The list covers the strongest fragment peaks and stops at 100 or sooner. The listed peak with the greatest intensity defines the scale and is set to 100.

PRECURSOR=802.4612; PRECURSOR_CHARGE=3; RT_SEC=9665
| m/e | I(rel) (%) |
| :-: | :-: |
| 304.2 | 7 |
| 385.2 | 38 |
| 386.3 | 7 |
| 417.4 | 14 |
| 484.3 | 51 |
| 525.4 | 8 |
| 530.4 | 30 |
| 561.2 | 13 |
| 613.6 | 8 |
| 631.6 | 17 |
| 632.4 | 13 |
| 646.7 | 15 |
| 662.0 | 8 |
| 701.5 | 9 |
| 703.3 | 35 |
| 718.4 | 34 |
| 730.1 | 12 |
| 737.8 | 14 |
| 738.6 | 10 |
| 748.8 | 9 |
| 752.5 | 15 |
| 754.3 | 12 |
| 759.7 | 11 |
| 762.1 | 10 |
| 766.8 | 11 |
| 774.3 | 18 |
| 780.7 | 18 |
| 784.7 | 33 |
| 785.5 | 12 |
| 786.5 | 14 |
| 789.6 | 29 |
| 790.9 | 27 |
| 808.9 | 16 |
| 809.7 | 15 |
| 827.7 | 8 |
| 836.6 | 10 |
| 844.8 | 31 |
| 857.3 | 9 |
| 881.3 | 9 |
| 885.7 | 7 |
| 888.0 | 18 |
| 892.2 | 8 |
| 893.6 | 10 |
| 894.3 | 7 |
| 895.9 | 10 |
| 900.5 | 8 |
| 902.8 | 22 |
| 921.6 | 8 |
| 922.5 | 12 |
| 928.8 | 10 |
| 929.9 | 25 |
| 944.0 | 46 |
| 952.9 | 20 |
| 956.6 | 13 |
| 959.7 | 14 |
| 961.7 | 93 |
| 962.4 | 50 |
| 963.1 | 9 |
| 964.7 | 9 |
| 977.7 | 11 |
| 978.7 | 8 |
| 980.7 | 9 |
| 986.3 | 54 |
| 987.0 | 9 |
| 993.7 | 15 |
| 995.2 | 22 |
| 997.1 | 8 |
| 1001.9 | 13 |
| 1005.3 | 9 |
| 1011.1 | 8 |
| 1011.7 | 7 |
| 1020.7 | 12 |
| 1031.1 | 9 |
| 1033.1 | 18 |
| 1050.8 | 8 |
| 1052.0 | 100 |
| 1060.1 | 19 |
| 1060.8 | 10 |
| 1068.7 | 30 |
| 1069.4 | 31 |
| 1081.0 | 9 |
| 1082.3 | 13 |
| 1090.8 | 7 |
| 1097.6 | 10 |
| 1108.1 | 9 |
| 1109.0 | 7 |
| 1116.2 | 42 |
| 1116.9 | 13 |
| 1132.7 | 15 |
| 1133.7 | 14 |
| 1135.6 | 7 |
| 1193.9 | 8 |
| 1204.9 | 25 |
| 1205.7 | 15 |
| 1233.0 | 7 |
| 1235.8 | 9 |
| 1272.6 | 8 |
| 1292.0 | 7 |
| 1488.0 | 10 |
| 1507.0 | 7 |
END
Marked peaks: 304.2 y2, 417.4 y3, 530.4 y4, 631.6 y5, 718.4 y6, 789.6 y7, 902.8 y8, 961.7 y18++, 1011.1 y19++, 1068.7 y20++, 385.2 b3, 484.3 b4, 893.6 b8, 1292.0 b12, 646.7 b12++, 703.3 b13++, 752.5 b14++, 808.9 b15++, 844.8 b16++, 888.0 b17++, 995.2 b19++, 1052.0 b20++, 1116.2 b21++, 885.7 y8-NH3, 986.3 b19-H2O++, 386.3 b3 13C
Sequence: [+57.0215]-VIDVPTPNIDAVIVIASTILER
How sure: favoured
Measured neutral mass: 2404.362 Da

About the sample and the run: Sample organism: Staphylococcus aureus subsp. aureus str. Newman. The sample: strain: Newman; material: cells; medium: chemically defined medium without methionine; treatment: methionine addition after methionine deprivation; dose: 10 mM methionine; time: 240 min after methionine addition; method: Orbitrap Elite, label-free. Proteins were subjected to digestion with trypsin. Fragmentation method: CID. MS2 resolution: low (0.5 m/z tolerance).